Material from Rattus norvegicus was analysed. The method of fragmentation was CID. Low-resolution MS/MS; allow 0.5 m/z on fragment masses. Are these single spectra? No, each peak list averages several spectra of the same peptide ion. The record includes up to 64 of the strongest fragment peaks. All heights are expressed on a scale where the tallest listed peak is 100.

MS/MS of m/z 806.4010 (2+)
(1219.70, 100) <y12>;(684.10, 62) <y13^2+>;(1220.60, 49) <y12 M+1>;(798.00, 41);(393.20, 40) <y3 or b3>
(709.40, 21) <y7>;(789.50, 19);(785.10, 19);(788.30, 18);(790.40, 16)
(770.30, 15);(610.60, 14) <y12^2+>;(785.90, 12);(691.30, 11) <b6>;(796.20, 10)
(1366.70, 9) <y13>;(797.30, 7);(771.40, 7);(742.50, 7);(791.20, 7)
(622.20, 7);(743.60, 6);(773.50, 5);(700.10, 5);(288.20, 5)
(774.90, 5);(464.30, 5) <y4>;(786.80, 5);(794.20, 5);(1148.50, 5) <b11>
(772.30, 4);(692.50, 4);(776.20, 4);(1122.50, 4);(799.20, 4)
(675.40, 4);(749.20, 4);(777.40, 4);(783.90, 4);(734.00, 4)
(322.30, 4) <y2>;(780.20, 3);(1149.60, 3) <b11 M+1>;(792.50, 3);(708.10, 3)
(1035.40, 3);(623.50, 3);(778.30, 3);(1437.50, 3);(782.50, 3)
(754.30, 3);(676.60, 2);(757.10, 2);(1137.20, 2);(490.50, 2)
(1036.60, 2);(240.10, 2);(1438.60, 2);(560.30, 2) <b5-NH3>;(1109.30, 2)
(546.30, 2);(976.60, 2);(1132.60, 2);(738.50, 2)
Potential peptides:
- NMFPSNLVSASAAFR [probable]
Chemical formula: C71H110N20O21S | Matched intensity: 51% | Source protein: Neutral amino acid transporter B(0) (Slc1a5, D3ZJ25) | Taxon: Rattus norvegicus | Stretches of unproven order: N1-M2, P4-N6, L7-V8, S9-S11, F14-R15